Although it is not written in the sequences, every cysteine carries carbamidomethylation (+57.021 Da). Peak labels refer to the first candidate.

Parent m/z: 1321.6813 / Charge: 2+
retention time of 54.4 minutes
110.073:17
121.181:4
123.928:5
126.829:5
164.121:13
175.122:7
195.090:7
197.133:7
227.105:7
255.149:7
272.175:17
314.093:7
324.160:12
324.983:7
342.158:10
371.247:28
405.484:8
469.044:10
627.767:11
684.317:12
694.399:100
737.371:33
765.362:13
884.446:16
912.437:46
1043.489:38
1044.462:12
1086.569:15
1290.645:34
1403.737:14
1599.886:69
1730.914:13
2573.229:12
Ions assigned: y1 175.122 | y2 272.175 | y3 371.247 | y6 694.399 | y10 1086.569 | y12 1290.645 | y13 1403.737 | y15 1599.886 | y16 1730.914 | b9 1043.489 | y2-NH3 255.149 | int(GH) 195.090 | int(PE) 227.105 | int(PPE) 324.160 | int(GHF) 342.158 | immonium H 110.073
Ranking:
1. VKLN(deam)DGHFMPVLGFGTYAPPEVPR (possible)
2. VKLNDGHFMPVLGFGTYAPPEVPR via the M+1 peak (possible)
From protein: Aldo-keto reductase family 1 member C3 (AKR1C3, P42330); Position in protein: 8-31; Species: Homo sapiens; Neutral mass: 2641.348 Da

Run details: Sample organism: Homo sapiens. For these spectra the fragmentation method was HCD.